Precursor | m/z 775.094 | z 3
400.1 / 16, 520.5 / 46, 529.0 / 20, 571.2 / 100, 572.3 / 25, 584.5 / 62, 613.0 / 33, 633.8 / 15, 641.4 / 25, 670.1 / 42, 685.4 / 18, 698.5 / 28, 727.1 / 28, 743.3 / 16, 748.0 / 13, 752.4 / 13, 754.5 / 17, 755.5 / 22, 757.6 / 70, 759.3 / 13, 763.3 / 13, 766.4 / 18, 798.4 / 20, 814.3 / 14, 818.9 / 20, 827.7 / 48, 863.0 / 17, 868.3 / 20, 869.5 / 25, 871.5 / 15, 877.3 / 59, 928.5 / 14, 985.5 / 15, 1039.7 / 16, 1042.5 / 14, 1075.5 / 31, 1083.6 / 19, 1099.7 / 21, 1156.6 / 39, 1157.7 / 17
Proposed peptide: [TMT6plex]-RGEIIAK[Acetyl]QGGGGGGGSVPGIER [0.99]
Modifications: a TMT 6/10/11-plex tag on the N-terminus and acetylation on K7
Theoretical neutral mass: 2322.2607 Da
Bond coverage: 15 of 21
Observed mass: 2322.260 Da
Residues whose order the peaks leave open: R1-I4, P18-E21
Ions assigned:
400.1 / 16 <b5++ or y3-NH3>, 520.5 / 46 <b7++>, 529.0 / 20 <unknown>, 571.2 / 100 <y5>, 572.3 / 25 <unknown>, 584.5 / 62 <b8++>, 613.0 / 33 <b9++>, 633.8 / 15 <unknown>, 641.4 / 25 <b10++>, 670.1 / 42 <b11++ or y6>, 685.4 / 18 <b4>, 698.5 / 28 <b12++>, 727.1 / 28 <b13++>, 743.3 / 16 <unknown>, 748.0 / 13 <unknown>, 752.4 / 13 <unknown>, 754.5 / 17 <y17-H2O++>, 755.5 / 22 <b14++>, 757.6 / 70 <y7>, 759.3 / 13 <unknown>, 763.3 / 13 <y17++>, 766.4 / 18 <unknown>, 798.4 / 20 <b5>, 814.3 / 14 <y8>, 818.9 / 20 <unknown>, 827.7 / 48 <b16++>, 863.0 / 17 <unknown>, 868.3 / 20 <unknown>, 869.5 / 25 <b6>, 871.5 / 15 <y9>, 877.3 / 59 <b17++>, 928.5 / 14 <y10>, 985.5 / 15 <y11>, 1039.7 / 16 <b7>, 1042.5 / 14 <y12>, 1075.5 / 31 <b21++>, 1083.6 / 19 <unknown>, 1099.7 / 21 <y13>, 1156.6 / 39 <y14>, 1157.7 / 17 <y14 isotope>

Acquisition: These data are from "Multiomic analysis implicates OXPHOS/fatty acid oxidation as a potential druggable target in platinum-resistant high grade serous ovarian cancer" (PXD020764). The material is from Homo sapiens. Sample details: material: cells; health: high grade serous ovarian cancer; extract: acetyl-lysine peptide enrichment (acetylome); multiplexed conditions: cell line pairs (platinum-sensitive and resistant), carboplatin 8 h, 24 h or vehicle, plus bridge channel. Cleaved with trypsin. For these measurements the instrument was Orbitrap Fusion and fragmentation was done by CID. Expect fragment mass errors of up to 0.5 m/z.